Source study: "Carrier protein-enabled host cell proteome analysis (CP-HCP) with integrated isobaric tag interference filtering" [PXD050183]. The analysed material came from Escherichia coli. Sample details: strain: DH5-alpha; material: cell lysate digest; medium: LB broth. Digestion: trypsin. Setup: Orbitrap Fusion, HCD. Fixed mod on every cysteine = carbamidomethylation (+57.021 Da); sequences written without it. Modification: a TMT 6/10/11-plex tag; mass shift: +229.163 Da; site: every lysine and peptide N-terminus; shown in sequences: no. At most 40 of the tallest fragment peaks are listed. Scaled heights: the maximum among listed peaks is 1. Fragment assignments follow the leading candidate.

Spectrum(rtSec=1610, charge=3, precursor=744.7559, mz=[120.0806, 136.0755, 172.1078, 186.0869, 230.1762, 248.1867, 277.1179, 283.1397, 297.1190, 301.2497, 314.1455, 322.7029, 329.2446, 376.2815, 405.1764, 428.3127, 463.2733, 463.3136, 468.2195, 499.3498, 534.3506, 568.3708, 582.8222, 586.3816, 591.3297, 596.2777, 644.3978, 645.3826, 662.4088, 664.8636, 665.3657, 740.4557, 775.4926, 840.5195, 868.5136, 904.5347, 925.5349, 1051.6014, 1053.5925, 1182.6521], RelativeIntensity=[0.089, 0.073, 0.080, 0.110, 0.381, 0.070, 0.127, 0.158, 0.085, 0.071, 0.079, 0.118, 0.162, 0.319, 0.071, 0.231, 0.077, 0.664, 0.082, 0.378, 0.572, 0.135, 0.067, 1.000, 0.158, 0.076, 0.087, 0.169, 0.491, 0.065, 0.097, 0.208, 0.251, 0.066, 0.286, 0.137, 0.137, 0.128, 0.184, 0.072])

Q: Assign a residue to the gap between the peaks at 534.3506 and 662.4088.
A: It works out to 128.0582, which fits glutamine (Q) (residue mass 128.0586).

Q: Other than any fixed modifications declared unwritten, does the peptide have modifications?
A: No, none.

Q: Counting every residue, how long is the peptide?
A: Its length is 17 residues.

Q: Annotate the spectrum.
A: 376.2815 y1; 463.3136 y2; 534.3506 y3; 662.4088 y4; 775.4926 y5; 904.5347 y6; 1051.6014 y7; 329.2446 b1; 428.3127 b2; 499.3498 b3; 586.3816 b4; 740.4557 b6; 868.5136 b7; 925.5349 b8; 1053.5925 b9; 644.3978 y4-H2O; 645.3826 y4-NH3; 322.7029 y4-H2O^2; 568.3708 b4-H2O; 301.2497 a1; 840.5195 a7; 186.0869 internal-GQ; 277.1179 internal-FE; 283.1397 internal-PGQ; 120.0806 imm F

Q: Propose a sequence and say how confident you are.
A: VVASPGQGQQFEIQASK
Estimated confidence: near certain
Lower-ranked matches: n/a

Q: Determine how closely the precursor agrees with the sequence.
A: From the calculated m/z, 744.7511, an error of +6.4 ppm follows.

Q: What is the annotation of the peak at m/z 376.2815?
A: At m/z 376.2815 the ion is y1, which denotes the last residue (K), charge 1+.

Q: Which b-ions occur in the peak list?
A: b1, b2, b3, b4, b6, b7, b8 and b9.